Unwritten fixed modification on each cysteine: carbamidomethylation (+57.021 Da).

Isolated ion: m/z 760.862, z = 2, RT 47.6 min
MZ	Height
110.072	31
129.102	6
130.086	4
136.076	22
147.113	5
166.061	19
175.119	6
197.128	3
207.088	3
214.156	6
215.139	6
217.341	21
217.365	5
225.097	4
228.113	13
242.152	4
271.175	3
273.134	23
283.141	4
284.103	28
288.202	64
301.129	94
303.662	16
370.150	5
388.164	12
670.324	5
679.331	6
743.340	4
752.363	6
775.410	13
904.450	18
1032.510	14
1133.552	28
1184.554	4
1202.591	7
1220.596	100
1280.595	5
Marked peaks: 175.119 y1 +R, 288.202 y2 +L, 775.410 y6, 904.450 y7 +E, 1032.510 y8 +Q, 1133.552 y9 +T, 1220.596 y10 +S, 679.331 y11++ +H, 301.129 b2 +YH, 388.164 b3 +S, 271.175 y2-NH3, 1202.591 y10-H2O, 670.324 y11-H2O++, 370.150 b3-H2O, 273.134 a2, 207.088 int HS-H2O, 214.156 int LQ-CO, 225.097 int HS, 242.152 int LQ, 110.072 imm H, 136.076 imm Y
First choice: YHSTQEMLQDLR - confident
Modifications: none
Elemental formula: C64H101N19O22S
Theoretical neutral mass: 1519.7089 Da
Cleavages seen: 8 of 11
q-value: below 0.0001
Source protein: Serine/threonine-protein kinase StkP (pknB, A0AAX1K050)
Position in protein: 259-270
Taxon: Streptococcus mutans
Neutral mass: 1519.709 Da
Order not shown by the fragments: M7-D10

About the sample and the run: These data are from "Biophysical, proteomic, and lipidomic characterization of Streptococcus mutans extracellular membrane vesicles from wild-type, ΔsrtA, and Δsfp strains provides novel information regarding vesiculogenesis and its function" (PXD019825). The biological source of the sample is Streptococcus mutans serotype C. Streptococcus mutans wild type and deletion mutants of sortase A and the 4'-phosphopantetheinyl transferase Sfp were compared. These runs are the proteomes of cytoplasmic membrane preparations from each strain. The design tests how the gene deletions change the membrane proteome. The sample: material: cytoplasmic membrane; medium: Terleckyj defined medium; genotype: wild type. The proteins had been digested by trypsin. The spectra were recorded on Q Exactive HF.